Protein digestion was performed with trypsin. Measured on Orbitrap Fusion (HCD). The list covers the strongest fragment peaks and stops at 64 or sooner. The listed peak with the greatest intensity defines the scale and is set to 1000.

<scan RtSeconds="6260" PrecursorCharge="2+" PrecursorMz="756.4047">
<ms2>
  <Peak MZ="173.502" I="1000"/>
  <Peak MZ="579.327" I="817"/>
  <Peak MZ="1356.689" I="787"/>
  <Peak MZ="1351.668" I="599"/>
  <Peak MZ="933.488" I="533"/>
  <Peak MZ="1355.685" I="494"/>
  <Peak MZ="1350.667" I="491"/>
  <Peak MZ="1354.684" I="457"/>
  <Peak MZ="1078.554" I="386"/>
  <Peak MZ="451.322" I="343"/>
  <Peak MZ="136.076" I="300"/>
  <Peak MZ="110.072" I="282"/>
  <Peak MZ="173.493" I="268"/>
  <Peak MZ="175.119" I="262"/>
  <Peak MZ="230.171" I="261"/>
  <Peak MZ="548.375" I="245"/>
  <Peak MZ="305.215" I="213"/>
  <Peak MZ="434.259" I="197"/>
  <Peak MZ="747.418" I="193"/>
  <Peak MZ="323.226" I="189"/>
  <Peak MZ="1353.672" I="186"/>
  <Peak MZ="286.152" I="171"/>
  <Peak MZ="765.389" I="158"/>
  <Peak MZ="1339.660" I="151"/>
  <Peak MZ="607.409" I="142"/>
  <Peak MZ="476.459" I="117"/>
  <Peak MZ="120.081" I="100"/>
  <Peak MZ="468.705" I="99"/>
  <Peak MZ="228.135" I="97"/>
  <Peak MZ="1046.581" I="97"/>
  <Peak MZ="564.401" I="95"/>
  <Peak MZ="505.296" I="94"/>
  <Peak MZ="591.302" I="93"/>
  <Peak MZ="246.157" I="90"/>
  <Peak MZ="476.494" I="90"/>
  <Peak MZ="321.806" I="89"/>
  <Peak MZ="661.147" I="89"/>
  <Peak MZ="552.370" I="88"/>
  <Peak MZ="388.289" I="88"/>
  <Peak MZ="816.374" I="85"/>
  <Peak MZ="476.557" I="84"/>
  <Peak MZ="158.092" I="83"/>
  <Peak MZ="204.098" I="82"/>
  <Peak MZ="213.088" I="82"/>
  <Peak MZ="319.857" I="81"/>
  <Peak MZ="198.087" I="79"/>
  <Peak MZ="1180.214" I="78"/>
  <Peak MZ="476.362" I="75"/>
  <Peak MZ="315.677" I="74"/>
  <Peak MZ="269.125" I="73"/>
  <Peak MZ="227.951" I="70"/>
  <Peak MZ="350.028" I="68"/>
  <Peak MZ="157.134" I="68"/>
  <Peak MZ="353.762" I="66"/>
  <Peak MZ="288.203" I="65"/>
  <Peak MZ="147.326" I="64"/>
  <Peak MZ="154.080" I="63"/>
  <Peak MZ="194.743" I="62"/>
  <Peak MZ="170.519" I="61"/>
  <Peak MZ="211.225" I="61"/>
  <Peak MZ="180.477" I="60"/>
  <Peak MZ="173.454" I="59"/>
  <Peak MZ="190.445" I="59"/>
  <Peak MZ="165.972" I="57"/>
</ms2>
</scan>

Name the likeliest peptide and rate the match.
  [TMTpro]-EALEADLYQR (0.99)

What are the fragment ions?
immonium Y 136.076, y1-NH3 158.092, y1 175.119, y2-NH3 286.152, whole tag 305.215, b1 434.259, b2 505.296, y4 579.327, b4 747.418, y6 765.389, b6 933.488, b7 1046.581, y9 1078.554

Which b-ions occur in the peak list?
b1, b2, b4, b6 and b7.